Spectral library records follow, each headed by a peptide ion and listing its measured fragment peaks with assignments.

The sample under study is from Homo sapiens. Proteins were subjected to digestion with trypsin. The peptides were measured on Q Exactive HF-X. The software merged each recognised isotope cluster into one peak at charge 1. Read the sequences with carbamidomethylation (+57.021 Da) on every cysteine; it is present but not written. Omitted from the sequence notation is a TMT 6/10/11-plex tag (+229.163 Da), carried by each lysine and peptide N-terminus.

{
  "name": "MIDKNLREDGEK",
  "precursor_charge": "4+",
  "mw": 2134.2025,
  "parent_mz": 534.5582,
  "data": {"2135.210": [978, "precursor"],"2008.088": 46,"1979.089": 1000,"1962.067": 170,"1906.048": 90,"1888.036": 10,"1852.960": 12,"1824.976": 225,"1820.954": 27,"1818.963": 44,"1807.958": 57,"1804.940": 50,"1777.953": 121,"1776.954": 12,"1775.006": [40, "y11"],"1759.946": [16, "b11"],"1750.930": 39,"1731.948": [15, "a11"],"1621.832": 42,"1617.881": 12,"1604.824": 21,"1601.970": 45,"1573.879": [302, "b9"],"1556.850": [15, "b9-NH3"],"1546.895": [134, "y9"],"1501.895": 71,"1441.827": [19, "b8-NH3"],"1430.858": 28,"1418.760": 126,"1390.774": 103,"1374.754": 11,"1347.819": 10,"1345.771": 18,"1329.809": [31, "b7"],"1312.782": [35, "b7-NH3"],"1284.790": 13,"1190.735": 41,"1189.639": [19, "y8"],"1174.698": 18,"1172.708": 30,"1145.713": 45,"1075.595": [11, "y7"],"1067.551": 86,"1060.623": [200, "b5"],"1059.100": 13,"1032.628": [36, "a5"],"985.570": 27,"963.607": 17,"946.580": [98, "b4"],"945.485": [21, "y6-NH3"],"911.984": 47,"910.424": 16,"806.409": [36, "y5"],"788.401": [18, "y5-H2O"],"677.367": [42, "y4"],"589.323": [102, "b3"],"586.344": 11,"562.340": [224, "y3"],"505.319": [29, "y2"],"492.959": 30,"486.956": [12, "b8³⁺"],"376.276": [117, "y1"],"361.211": [48, "b1"],"333.216": [15, "a1"],"330.270": 11,"230.170": [280, "tag ion"],"213.235": 20,"213.226": 19,"186.153": 19,"175.119": 29,"173.150": 22,"157.133": 12,"156.123": 15,"136.076": 12,"120.081": 15,"115.087": 15,"112.087": [17, "immonium R-NH3"],"110.071": 23,"102.055": [19, "immonium E"]}
}
Match confidence: 0.99

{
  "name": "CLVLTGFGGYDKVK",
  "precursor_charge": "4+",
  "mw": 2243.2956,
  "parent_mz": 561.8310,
  "data": {"1642.955": [32, "y11"],"1529.873": [167, "y10"],"1427.823": 243,"1371.804": [272, "y8"],"1344.830": 37,"1344.783": 26,"1271.696": 86,"1239.751": 128,"1231.700": 33,"1224.736": [1000, "y7"],"1167.714": [323, "y6"],"1121.648": 187,"1110.693": [89, "y5"],"1089.643": 169,"1072.578": 40,"1067.610": 185,"1018.601": 57,"986.518": 47,"947.629": [141, "y4"],"875.430": 26,"873.508": [103, "b6"],"872.477": 36,"855.550": 36,"855.495": [52, "b6-H2O"],"851.495": 37,"832.602": [323, "y3"],"816.486": [57, "b5"],"798.474": [60, "b5-H2O"],"786.431": 65,"773.407": 303,"756.483": 47,"717.473": 50,"715.917": 26,"715.441": [269, "b4"],"713.403": 50,"695.394": 54,"677.483": 39,"675.473": 39,"626.419": 59,"617.383": 26,"602.354": [807, "b3"],"601.349": 85,"588.427": 39,"585.393": 61,"576.345": 29,"574.359": [74, "a3"],"547.844": 30,"533.333": 58,"530.316": 75,"529.319": 30,"520.330": 39,"503.285": [571, "b2"],"499.344": 46,"489.360": 81,"475.344": [177, "y2"],"475.290": [119, "a2"],"433.297": 44,"430.287": 154,"428.253": 59,"414.755": 29,"412.275": 46,"406.197": 26,"390.201": [345, "b1"],"388.189": 42,"386.260": 61,"376.276": [591, "y1"],"362.205": [32, "a1"],"343.254": 64,"330.270": 44,"313.244": 55,"301.680": 40,"287.683": 65,"269.161": 31,"254.150": 31,"249.160": 174,"248.181": 51,"238.149": 55,"230.170": [815, "tag ion"],"228.134": 30,"215.139": [36, "LT internal"],"213.708": 91,"213.087": 86,"205.097": [43, "GF internal"],"200.139": 29,"197.128": [48, "LT-H2O internal"],"184.097": 57,"183.113": 34,"177.102": [118, "GF-CO internal"],"176.160": 41,"175.119": 48,"173.150": 41,"169.097": 30,"159.076": [33, "TG internal"],"156.077": 104,"136.076": [184, "immonium Y"],"133.086": 33,"120.081": [657, "immonium F"],"110.071": 186,"102.055": 28,"101.071": 28}
}
Match confidence: 0.99

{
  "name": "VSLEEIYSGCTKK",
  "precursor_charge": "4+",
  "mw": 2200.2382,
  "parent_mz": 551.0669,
  "data": {"1651.041": 1000,"1633.030": 22,"1494.917": 512,"1477.903": 25,"1421.880": 31,"1414.815": [11, "y8"],"1377.823": 33,"1349.830": 12,"1342.804": 14,"1340.802": 19,"1338.777": 25,"1334.788": 11,"1301.730": [132, "y7"],"1293.782": 13,"1275.775": 31,"1264.738": 52,"1236.741": 23,"1162.687": 106,"1150.651": 58,"1147.611": 12,"1143.603": 18,"1138.666": [162, "y6"],"1135.704": 66,"1064.620": 14,"1051.633": [82, "y5"],"1033.646": 45,"1007.576": 10,"1005.650": 21,"994.612": [25, "y4"],"984.548": 11,"981.539": 16,"900.525": [26, "b6"],"886.576": 53,"878.558": 15,"872.481": 16,"857.615": 46,"834.581": [13, "y3"],"794.396": 12,"787.440": [128, "b5"],"773.492": 147,"765.471": 46,"759.450": [25, "a5"],"759.403": 47,"745.497": 39,"738.952": 15,"676.378": 10,"658.398": [73, "b4"],"646.315": 72,"630.402": [10, "a4"],"618.404": 30,"531.288": 27,"529.355": [33, "b3"],"515.303": 35,"489.360": 49,"429.795": 24,"416.266": 35,"400.275": 10,"376.275": [61, "y1"],"343.161": 15,"333.238": 12,"329.238": [17, "b1"],"298.140": 22,"230.170": [118, "tag ion"],"230.077": 106,"213.230": 13,"213.050": 14,"212.066": 10,"202.082": 16,"185.056": 14,"175.119": 73,"136.076": [100, "immonium Y"],"120.081": 13,"110.071": 16,"102.055": [28, "immonium E"]}
}
Match confidence: 0.99

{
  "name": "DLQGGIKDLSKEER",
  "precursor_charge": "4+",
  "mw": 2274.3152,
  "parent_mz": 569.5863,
  "data": {"2275.330": [1000, "precursor"],"2257.309": 52,"2147.194": 17,"2118.200": 844,"2104.184": 34,"2101.198": [156, "b13"],"2073.213": [35, "a13"],"2060.153": 12,"2046.162": 68,"1972.172": [138, "b12"],"1966.087": 53,"1959.071": 63,"1949.067": 17,"1945.067": 36,"1944.176": [50, "a12"],"1942.051": 14,"1931.134": [89, "y13"],"1891.044": 19,"1843.130": [26, "b11"],"1818.054": [25, "y12"],"1815.130": [13, "a11"],"1815.045": 31,"1788.053": 20,"1775.012": 24,"1706.078": 36,"1705.974": 115,"1689.990": [32, "y11"],"1688.984": 21,"1632.970": [11, "y10"],"1550.874": 14,"1398.832": [18, "b9"],"1285.755": [163, "b8"],"1127.622": 31,"990.579": [261, "y6"],"982.043": 46,"981.529": 70,"907.524": 12,"877.495": [19, "y5"],"860.465": [11, "y5-NH3"],"836.984": [11, "y11-NH3²⁺"],"835.458": 12,"813.466": [14, "b6"],"778.469": 11,"775.433": 13,"767.436": 11,"761.442": 51,"700.381": [24, "b5"],"606.687": [10, "y12³⁺"],"586.340": [23, "b3"],"585.867": [17, "b7²⁺"],"475.308": 18,"458.282": [40, "b2"],"457.299": 15,"444.301": 20,"430.287": [12, "a2"],"426.246": 22,"376.276": 22,"345.197": [63, "b1"],"331.217": 13,"304.162": [157, "y2"],"293.674": 10,"273.212": 14,"248.181": 23,"230.170": [162, "tag ion"],"213.098": 63,"188.160": 14,"176.160": 15,"175.119": [159, "y1"],"173.150": 13,"158.093": [16, "y1-NH3"],"136.076": 10,"116.071": 16,"112.087": [21, "immonium R-NH3"],"110.071": 42}
}
Match confidence: 0.99

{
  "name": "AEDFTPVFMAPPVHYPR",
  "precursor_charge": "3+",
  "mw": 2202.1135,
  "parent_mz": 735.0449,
  "data": {"2203.212": 1000,"2185.197": 47,"2159.188": 55,"2047.086": 539,"2028.069": 49,"1974.051": 36,"1890.953": 33,"1860.960": 154,"1747.878": 116,"1634.795": 58,"1505.752": 131,"1357.684": 38,"1257.637": 45,"1246.760": 36,"1214.615": [96, "y10"],"1141.605": 481,"1136.586": [64, "b8"],"1097.580": 33,"1067.547": [96, "y9"],"1061.610": 109,"1040.562": 57,"989.514": [243, "b7"],"959.542": 41,"936.505": [134, "y8"],"903.523": 39,"902.521": 35,"887.541": 117,"872.436": [59, "b6-H2O"],"865.468": [596, "y7"],"848.445": [31, "y7-NH3"],"845.533": 62,"820.445": 54,"800.509": 486,"793.394": [446, "b5"],"787.493": 274,"775.384": [342, "b5-H2O"],"768.415": [258, "y6"],"765.399": [58, "a5"],"749.366": 53,"716.455": 330,"703.456": 91,"698.466": 241,"692.346": [166, "b4"],"689.464": 44,"688.459": 35,"671.364": [32, "y5"],"661.419": 54,"657.378": 51,"644.393": 33,"604.387": 329,"603.371": 87,"594.304": [40, "PPVHY internal"],"572.294": [52, "y4"],"569.423": 178,"566.309": 37,"545.277": [272, "b3"],"532.377": 162,"506.318": 548,"489.360": 347,"478.323": 37,"473.328": 87,"456.339": 248,"435.235": [42, "y3"],"431.240": [44, "PPVH internal"],"376.276": 461,"344.196": [48, "PVF internal"],"343.254": 487,"329.238": 41,"322.187": 39,"315.260": 223,"312.156": 93,"301.208": [31, "b1"],"301.130": 40,"288.203": 119,"287.099": 39,"272.171": [80, "y2"],"251.121": 39,"248.181": 69,"231.113": 34,"230.170": [940, "tag ion"],"227.176": 42,"216.098": 35,"213.086": 174,"199.181": 61,"197.129": 125,"188.160": 48,"183.149": 33,"176.160": 40,"175.156": 38,"175.119": [231, "y1"],"173.150": 43,"171.077": 34,"169.134": 262,"158.092": [39, "y1-NH3"],"136.076": [188, "immonium Y"],"120.081": [522, "immonium F"],"110.071": [156, "immonium H"],"104.053": [40, "immonium M"],"102.055": [39, "immonium E"],"101.071": 43}
}
Match confidence: 0.99

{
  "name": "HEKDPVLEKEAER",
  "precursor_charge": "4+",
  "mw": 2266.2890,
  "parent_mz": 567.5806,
  "data": {"2267.292": [1000, "precursor"],"2249.289": 20,"2112.174": 283,"2109.167": 239,"2095.154": 40,"2092.158": 33,"2065.195": 19,"2038.131": 64,"1964.146": [19, "b11"],"1959.055": 34,"1956.066": 15,"1951.046": 46,"1901.079": [20, "y12"],"1893.106": [42, "b10"],"1880.009": 11,"1865.111": [14, "a10"],"1772.034": [14, "y11"],"1764.064": [15, "b9"],"1701.046": 207,"1552.569": 11,"1544.918": 69,"1389.819": 18,"1325.820": 23,"1299.747": [510, "y9"],"1282.725": [11, "y9-NH3"],"1276.739": 44,"1258.725": 21,"1212.736": 34,"1205.696": 21,"1187.687": 14,"1164.679": [34, "b6"],"1145.629": 30,"1143.713": 15,"1142.619": 63,"1135.691": 274,"1133.729": 362,"1103.628": [44, "y7"],"990.540": [12, "y6"],"979.560": 21,"978.610": 21,"977.515": 22,"976.603": 20,"970.524": 13,"969.028": 11,"968.557": [499, "b4"],"896.572": 29,"861.500": [28, "y5"],"814.438": 45,"813.440": 19,"811.430": 47,"810.434": 28,"802.461": 14,"744.446": 18,"739.396": 10,"698.731": 18,"679.901": 14,"632.394": 31,"602.332": [16, "EKD internal"],"558.817": 13,"536.316": 14,"496.272": [25, "b2"],"487.308": 10,"484.281": 12,"447.313": 21,"427.269": [12, "b3²⁺"],"376.275": 54,"375.198": [37, "y3"],"367.229": [26, "b1"],"298.140": 16,"276.065": 25,"230.170": [198, "tag ion"],"213.687": 31,"197.129": 13,"188.160": 13,"176.160": 17,"175.119": [156, "y1"],"173.150": 17,"169.133": 20,"158.136": 18,"158.092": [22, "y1-NH3"],"155.126": 19,"136.076": 12,"116.071": 10,"112.087": [15, "immonium R-NH3"],"110.071": [22, "immonium H"],"102.055": [14, "immonium E"]}
}
Match confidence: 0.99